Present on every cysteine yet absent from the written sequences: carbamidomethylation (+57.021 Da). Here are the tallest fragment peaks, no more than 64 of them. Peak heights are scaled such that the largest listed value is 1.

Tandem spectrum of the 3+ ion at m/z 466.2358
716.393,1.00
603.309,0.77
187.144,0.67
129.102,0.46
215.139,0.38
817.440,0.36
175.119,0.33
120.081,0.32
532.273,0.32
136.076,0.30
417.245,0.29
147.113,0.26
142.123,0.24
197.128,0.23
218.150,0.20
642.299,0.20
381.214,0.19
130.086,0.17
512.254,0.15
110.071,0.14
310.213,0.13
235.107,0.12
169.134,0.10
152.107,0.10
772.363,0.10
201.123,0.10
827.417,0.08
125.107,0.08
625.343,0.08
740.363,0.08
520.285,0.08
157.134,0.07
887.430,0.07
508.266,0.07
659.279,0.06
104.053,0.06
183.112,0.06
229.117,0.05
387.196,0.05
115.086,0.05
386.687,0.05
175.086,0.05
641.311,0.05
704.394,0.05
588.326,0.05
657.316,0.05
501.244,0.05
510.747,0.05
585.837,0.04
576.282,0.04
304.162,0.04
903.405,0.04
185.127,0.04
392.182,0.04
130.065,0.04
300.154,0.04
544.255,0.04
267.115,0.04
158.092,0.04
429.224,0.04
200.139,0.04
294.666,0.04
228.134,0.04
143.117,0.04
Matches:
1. LDH(ox)KFDLMYAK [good]
PTMs: oxidation on H3
Chemical formula: C64H97N15O18S
Calculated monoisotopic mass: 1395.6857 Da
Error: -0.1 ppm
Intensity explained: 33%
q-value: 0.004
Precursor neutral mass: 1395.686 Da
Peak assignments:
716.393,1.00 unknown
603.309,0.77 unknown
187.144,0.67 unknown
129.102,0.46 y1-H2O
215.139,0.38 unknown
817.440,0.36 unknown
175.119,0.33 unknown
120.081,0.32 Imm-F
532.273,0.32 unknown
136.076,0.30 Imm-Y
417.245,0.29 unknown
147.113,0.26 y1
142.123,0.24 unknown
197.128,0.23 unknown
218.150,0.20 y2
642.299,0.20 y10(2+)
381.214,0.19 y3
130.086,0.17 y1-NH3
512.254,0.15 y4
110.071,0.14 Imm-H
310.213,0.13 unknown
235.107,0.12 unknown
169.134,0.10 unknown
152.107,0.10 unknown
772.363,0.10 b6
201.123,0.10 a2
827.417,0.08 unknown
125.107,0.08 unknown
625.343,0.08 y5
740.363,0.08 y6
520.285,0.08 unknown
157.134,0.07 unknown
887.430,0.07 y7
508.266,0.07 y8(2+)
659.279,0.06 unknown
104.053,0.06 Imm-M
183.112,0.06 unknown
229.117,0.05 b2
387.196,0.05 unknown
115.086,0.05 unknown
386.687,0.05 b6(2+)
175.086,0.05 unknown
641.311,0.05 unknown
704.394,0.05 unknown
588.326,0.05 unknown
657.316,0.05 unknown
501.244,0.05 unknown
510.747,0.05 unknown
585.837,0.04 unknown
576.282,0.04 y9-NH3(2+)
304.162,0.04 unknown
903.405,0.04 unknown
185.127,0.04 unknown
392.182,0.04 unknown
130.065,0.04 unknown
300.154,0.04 unknown
544.255,0.04 unknown
267.115,0.04 unknown
158.092,0.04 unknown
429.224,0.04 internal H(ox)KF
200.139,0.04 y2-H2O
294.666,0.04 unknown
228.134,0.04 unknown
143.117,0.04 unknown

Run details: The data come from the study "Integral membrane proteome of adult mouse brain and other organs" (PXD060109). Taxon: Mus musculus. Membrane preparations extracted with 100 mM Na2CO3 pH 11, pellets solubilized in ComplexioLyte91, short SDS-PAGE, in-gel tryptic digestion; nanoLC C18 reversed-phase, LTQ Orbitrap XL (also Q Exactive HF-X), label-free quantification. Proteolytic enzyme: trypsin.